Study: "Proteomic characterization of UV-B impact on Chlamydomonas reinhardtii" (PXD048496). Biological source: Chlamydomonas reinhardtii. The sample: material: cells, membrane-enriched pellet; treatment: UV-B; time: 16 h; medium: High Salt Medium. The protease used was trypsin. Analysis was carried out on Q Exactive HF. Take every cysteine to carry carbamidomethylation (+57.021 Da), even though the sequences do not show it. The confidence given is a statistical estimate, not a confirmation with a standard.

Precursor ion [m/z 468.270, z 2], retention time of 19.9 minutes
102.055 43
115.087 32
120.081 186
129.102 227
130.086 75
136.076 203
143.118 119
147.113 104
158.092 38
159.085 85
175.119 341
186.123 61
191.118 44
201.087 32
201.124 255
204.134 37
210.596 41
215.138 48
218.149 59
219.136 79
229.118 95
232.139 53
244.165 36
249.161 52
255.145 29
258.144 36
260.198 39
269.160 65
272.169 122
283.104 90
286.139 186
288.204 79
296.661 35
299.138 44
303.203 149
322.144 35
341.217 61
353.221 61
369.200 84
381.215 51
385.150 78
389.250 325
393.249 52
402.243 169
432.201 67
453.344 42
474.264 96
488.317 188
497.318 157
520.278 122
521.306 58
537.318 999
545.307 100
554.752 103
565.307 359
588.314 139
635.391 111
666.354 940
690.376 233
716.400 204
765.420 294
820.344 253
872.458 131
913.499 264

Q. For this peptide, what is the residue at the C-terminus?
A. R, arginine.

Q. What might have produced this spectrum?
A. GLVTYVGAR
Reliability: very strong, 99%

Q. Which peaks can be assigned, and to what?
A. 175.119: y1, 402.243: y4, 565.307: y5, 666.354: y6, 765.420: y7, 690.376: b7, 158.092: y1-NH3, 353.221: b4-H2O, 143.118: a2, 136.076: Imm-Y

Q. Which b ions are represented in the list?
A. b7.

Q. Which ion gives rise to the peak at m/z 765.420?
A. m/z: 765.420 | Ion: y7 | Description: the last 7 residues (VTYVGAR), charge 1+